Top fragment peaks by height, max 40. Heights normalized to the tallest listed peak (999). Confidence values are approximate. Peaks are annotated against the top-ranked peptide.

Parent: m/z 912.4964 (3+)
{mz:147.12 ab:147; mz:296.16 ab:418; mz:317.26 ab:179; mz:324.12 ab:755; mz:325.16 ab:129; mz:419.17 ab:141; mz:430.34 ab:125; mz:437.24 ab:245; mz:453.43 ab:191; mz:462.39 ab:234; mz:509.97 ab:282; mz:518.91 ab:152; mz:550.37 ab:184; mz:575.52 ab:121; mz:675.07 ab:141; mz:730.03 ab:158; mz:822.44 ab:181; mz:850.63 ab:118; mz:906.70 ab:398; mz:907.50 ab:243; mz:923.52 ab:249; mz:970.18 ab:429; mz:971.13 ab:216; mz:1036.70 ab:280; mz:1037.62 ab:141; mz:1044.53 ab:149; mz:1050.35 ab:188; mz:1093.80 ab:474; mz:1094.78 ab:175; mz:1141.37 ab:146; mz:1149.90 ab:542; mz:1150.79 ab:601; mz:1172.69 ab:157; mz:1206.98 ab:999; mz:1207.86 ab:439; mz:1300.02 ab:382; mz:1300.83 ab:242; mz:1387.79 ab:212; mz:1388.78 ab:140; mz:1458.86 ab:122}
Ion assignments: y(1) 147.12, y(3) 317.26, y(4) 430.34, y(9) 1044.53, y(10) 1172.69, y(12) 1387.79, y(13) 1458.86, y(13)^2 730.03, y(15)^2 850.63, y(19)^2 1050.35, y(20)^2 1093.80, y(21)^2 1149.90, y(22)^2 1206.98, y(23)^2 1300.02, b(2) 324.12, b(3) 437.24, b(4) 550.37, b(7) 822.44, b(8) 923.52, b(8)^2 462.39, b(9) 1036.70, b(9)^2 518.91, b(10)^2 575.52, b(12)^2 675.07, y(21)-H2O^2 1141.37, b(3)-H2O 419.17, b(8)-H2O^2 453.43, a(2) 296.16, p-H2O^3 906.70, b(9) M+1 1037.62, y(12) M+1 1388.78
Possible sequences:
1. HWIISGQTLLQASQQDLEKELGIK 99%
Mods: none
Elemental formula: C122H199N33O38
Theoretical neutral mass: 2734.4654 Da
Mass error: +0.7 ppm
Protein: Liprin-beta-1 (Ppfibp1, Q8C8U0)
Residues: 629-652
Species: Mus musculus
Measured neutral mass: 2734.467 Da

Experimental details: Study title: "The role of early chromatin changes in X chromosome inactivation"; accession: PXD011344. The sample under study is from Mus musculus. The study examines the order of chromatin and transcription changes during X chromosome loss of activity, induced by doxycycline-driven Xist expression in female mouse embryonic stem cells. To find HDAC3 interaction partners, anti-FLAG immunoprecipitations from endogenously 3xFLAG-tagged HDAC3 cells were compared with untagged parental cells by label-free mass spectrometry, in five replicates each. Recorded for this sample: strain: TX1072 female embryonic stem cell line or derived clone; material: embryonic stem cell nuclear extract; extract: anti-FLAG immunoprecipitation, on-bead digest. Digestion enzyme: trypsin. MS2 spectra: HCD, acquired on Orbitrap Fusion. Fragment masses are of low resolution, good to about 0.5 m/z.